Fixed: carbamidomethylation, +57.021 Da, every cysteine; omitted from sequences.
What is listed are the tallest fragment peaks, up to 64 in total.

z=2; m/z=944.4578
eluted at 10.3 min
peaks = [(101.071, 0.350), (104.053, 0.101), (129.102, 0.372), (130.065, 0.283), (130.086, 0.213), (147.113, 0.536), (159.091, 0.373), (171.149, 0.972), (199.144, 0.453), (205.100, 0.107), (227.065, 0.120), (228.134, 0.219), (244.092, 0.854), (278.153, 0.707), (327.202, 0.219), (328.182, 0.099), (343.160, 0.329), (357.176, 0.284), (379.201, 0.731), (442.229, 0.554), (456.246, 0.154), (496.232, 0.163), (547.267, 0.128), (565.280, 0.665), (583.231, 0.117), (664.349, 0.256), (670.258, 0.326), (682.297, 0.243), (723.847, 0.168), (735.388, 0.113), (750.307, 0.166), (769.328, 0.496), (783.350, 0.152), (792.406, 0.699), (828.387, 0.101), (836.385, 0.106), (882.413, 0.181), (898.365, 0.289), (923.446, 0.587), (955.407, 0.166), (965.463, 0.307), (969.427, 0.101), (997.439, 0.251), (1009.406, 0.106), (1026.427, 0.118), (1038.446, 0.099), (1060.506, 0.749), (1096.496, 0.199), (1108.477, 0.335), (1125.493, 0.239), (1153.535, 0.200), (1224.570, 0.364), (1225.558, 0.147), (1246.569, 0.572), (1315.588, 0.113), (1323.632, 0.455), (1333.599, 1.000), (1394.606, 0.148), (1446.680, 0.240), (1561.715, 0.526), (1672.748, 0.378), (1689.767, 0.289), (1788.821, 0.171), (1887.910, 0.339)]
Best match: VVQDLSGEHMGAVWTMK
Estimated confidence: almost certain
Formula: C82H130N22O25S2; Calculated monoisotopic mass: 1886.9019 Da; Cleavages seen: 15 of 16; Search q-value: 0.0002
Fragment matches:
Q immonium	101.071
M immonium	104.053
y1-18	129.102
y1-17	130.086
y1	147.113
W immonium	159.091
a2	171.149
b2	199.144
internal-VQ	228.134
internal-QD	244.092
y2	278.153
b3	327.202
internal-VQD	343.160
internal-QDL	357.176
y3	379.201
b4	442.229
internal-VQDL	456.246
y4-18	547.267
y4	565.280
y5	664.349
y13^2	723.847
y6	735.388
y7	792.406
y15-18^2	836.385
y8	923.446
b9	965.463
y9	1060.506
b11	1153.535
b12	1224.570
y11	1246.569
y12-18	1315.588
b13	1323.632
y12	1333.599
y13	1446.680
y14	1561.715
y15-17	1672.748
y15	1689.767
y16	1788.821
parent	1887.910

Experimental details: For digestion, trypsin was used. Instrument = Orbitrap Fusion Lumos.